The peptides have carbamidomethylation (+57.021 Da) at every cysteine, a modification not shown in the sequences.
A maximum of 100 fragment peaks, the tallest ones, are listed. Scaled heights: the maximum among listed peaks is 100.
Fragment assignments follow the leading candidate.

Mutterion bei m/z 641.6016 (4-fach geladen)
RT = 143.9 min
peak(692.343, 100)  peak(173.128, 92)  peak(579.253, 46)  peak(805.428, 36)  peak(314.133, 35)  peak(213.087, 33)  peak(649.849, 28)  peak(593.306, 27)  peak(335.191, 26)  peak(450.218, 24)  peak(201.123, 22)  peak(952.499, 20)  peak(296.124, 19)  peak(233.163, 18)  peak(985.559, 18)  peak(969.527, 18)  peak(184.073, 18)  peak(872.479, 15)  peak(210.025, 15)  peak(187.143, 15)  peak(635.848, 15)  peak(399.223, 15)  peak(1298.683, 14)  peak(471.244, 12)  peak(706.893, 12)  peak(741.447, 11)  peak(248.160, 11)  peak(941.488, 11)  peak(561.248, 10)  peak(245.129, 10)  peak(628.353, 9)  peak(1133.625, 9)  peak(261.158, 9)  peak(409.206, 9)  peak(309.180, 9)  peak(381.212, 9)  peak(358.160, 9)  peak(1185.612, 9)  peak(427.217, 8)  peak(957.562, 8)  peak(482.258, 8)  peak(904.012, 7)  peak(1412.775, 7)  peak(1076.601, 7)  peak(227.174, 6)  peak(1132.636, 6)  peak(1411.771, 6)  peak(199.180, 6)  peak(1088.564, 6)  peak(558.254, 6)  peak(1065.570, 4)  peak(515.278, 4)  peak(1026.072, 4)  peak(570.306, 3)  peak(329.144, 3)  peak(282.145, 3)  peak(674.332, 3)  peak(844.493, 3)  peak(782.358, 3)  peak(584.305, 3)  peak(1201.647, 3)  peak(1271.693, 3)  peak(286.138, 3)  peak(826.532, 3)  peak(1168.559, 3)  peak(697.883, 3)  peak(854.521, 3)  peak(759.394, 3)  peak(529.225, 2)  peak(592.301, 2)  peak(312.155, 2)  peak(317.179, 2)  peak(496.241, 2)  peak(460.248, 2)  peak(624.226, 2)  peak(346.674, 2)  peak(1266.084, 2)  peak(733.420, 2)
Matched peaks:
692.34	y6
173.13	a2
579.25	y5
805.43	y7
314.13	internal PDT
213.09	internal PD
335.19	y3
450.22	y4
201.12	b2
952.50	y8
296.12	internal PDT-H2O
233.16	internal FL-CO
471.24	internal ILED
248.16	y2
561.25	y5-H2O
245.13	internal IM
1133.63	y19²⁺
261.16	internal FL
358.16	internal LED
427.22	internal LPDT
227.17	internal LL
199.18	internal LL-CO
558.25	internal PDTIM
1065.57	y9
515.28	internal MLNR
674.33	y6-H2O
317.18	y3-H2O
496.24	b5-H2O
346.67	y6²⁺
Suggested sequence: SLPDTIMLNRPFLLFILEDSTK (probable)
Formula: C118H191N27O34S
Calculated mass: 2562.3767 Da
Protein's organism: Salmo salar
Neutral mass: 2562.377 Da
Cleavage: one end was not made by the enzyme
Stretches of unproven order: S1-L2, D4-L13, T21-K22

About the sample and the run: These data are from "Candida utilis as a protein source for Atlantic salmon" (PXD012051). The sample was sourced from Salmo salar. The proteins underwent trypsin digestion. Instrument of acquisition: Q Exactive.